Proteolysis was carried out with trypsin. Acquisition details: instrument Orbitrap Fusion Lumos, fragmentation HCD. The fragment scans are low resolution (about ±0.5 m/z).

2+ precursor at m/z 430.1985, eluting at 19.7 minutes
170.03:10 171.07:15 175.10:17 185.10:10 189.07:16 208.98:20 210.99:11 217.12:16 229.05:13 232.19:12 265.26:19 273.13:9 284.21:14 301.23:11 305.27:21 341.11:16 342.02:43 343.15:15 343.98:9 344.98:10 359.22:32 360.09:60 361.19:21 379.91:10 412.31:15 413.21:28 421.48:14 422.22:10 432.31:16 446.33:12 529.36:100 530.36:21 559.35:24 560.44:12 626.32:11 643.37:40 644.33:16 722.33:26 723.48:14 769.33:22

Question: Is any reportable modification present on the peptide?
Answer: No modifications to list.

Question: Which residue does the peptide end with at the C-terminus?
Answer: Arginine (R)

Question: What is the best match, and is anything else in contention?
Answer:
  TDNPAEGR, probability 99%

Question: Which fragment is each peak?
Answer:
| m/z | ion |
|---|---|
| 175.10 | y1 |
| 232.19 | y2 |
| 361.19 | y3 |
| 432.31 | y4 |
| 529.36 | y5 |
| 265.26 | y5(2+) |
| 643.37 | y6 |
| 379.91 | y7(2+) |
| 217.12 | b2 |
| 626.32 | y6-NH3 |
| 189.07 | a2 |
| 421.48 | precursor-H2O(2+) |
| 530.36 | y5 13C |
| 644.33 | y6 13C |

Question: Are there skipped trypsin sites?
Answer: Missed cleavages: none.

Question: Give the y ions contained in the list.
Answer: y1, y2, y3, y4, y5, y6 and y7.

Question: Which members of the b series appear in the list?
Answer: b2.